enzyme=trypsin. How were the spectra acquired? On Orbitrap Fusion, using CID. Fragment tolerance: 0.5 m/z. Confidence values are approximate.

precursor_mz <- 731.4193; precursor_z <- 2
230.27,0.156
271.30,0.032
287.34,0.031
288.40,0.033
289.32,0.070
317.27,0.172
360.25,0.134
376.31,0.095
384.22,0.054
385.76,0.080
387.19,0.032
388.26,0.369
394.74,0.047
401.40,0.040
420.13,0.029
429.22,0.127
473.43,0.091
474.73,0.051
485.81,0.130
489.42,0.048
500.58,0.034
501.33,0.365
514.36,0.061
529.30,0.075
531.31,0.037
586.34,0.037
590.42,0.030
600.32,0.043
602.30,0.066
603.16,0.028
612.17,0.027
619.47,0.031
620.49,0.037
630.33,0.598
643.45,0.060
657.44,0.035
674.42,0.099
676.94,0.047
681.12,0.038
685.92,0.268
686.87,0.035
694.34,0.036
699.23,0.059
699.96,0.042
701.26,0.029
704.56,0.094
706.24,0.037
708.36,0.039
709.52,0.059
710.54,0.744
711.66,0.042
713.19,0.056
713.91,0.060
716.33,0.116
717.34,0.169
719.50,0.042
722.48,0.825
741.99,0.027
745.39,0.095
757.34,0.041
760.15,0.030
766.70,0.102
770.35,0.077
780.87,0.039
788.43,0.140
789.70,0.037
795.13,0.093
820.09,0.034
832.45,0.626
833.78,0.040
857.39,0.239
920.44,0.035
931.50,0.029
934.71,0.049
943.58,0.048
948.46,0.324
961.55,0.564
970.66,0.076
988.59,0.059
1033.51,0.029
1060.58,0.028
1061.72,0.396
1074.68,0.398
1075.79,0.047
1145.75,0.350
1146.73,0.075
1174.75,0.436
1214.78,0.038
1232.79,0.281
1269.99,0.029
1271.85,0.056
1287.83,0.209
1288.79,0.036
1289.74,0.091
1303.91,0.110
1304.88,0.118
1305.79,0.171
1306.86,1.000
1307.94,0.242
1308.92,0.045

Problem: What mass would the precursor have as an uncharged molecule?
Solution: By the relation M = (m/z − 1.00728) × 2, M is 1460.824 Da.

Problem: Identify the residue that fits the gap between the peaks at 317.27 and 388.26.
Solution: gap=70.99; residue=alanine (A); residue mass=71.04

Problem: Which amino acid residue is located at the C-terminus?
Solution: Arginine (R).

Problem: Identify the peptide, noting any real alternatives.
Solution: (tmt)-SAIESAC(cam)LLLR
Reliability: 99%
Close rivals: n/a

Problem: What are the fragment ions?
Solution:
271.30  y2-NH3
288.40  y2
289.32  a1
317.27  b1
360.25  a2
384.22  y3-NH3
388.26  b2
401.40  y3
473.43  a3
501.33  b3
514.36  y4
602.30  a4
630.33  b4
657.44  y5-NH3
674.42  y5
717.34  b5
722.48  prec-H2O²⁺
745.39  y6
788.43  b6
832.45  y7
943.58  y8-H2O
948.46  b7
961.55  y8
1061.72  b8
1074.68  y9
1075.79  y9+i
1145.75  y10
1174.75  b9
1287.83  b10
1288.79  b10+i

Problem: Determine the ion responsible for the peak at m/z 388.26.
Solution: The signal at m/z 388.26 is annotated b2: the first 2 residues (SA), charge 1+.

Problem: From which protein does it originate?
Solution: T-complex protein 1 subunit gamma (PAPYR_254, A0ABQ8UV95), residues 523 to 533.

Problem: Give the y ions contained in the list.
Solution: y2, y3, y4, y5, y6, y7, y8, y9 and y10.

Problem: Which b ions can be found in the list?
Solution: b1, b2, b3, b4, b5, b6, b7, b8, b9 and b10.